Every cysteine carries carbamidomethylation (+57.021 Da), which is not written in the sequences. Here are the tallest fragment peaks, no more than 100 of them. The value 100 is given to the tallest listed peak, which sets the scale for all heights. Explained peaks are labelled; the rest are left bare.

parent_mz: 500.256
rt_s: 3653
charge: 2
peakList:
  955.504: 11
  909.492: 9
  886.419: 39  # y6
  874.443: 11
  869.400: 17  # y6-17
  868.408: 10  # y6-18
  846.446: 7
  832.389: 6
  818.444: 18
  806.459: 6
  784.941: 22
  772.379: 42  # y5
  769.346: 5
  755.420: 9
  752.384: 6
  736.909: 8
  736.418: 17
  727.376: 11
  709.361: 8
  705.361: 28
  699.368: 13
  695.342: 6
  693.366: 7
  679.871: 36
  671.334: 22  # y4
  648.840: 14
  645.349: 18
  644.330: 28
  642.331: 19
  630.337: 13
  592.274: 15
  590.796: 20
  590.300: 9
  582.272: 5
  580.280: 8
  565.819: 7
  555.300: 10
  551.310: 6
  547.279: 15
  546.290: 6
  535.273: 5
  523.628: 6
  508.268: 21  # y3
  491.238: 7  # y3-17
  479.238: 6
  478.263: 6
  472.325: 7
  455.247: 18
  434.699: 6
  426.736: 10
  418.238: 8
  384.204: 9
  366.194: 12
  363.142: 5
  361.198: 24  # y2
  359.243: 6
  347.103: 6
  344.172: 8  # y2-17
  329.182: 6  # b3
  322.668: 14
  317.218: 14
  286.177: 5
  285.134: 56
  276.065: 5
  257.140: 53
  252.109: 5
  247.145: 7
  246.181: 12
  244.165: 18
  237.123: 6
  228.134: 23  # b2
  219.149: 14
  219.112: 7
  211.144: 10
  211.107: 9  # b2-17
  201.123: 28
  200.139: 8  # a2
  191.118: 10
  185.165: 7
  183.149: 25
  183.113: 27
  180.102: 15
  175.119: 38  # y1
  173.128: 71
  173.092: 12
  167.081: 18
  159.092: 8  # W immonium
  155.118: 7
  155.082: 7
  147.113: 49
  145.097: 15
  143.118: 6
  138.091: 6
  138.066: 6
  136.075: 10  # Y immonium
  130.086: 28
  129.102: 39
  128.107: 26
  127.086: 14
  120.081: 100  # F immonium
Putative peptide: INTYFWR
Chance of being right: 99%
Other possibilities: nothing close
Modified residues: none; Elemental formula: C49H66N12O11; Theoretical neutral mass: 998.4974 Da; Matched intensity: 25%; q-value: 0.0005; Measured neutral mass: 998.497 Da; Residues whose order the peaks leave open: none

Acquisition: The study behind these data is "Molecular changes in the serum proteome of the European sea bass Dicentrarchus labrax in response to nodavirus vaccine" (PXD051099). The sample comes from Dicentrarchus labrax. The study characterises the serum proteome of European sea bass by shotgun proteomics and compares serum from fish vaccinated against red-spotted grouper nervous necrosis nodavirus (RGNNV) with serum from unvaccinated fish. Conditions of this sample: material: blood serum. Peptides were generated by digestion with trypsin. Run on Orbitrap Exploris 480.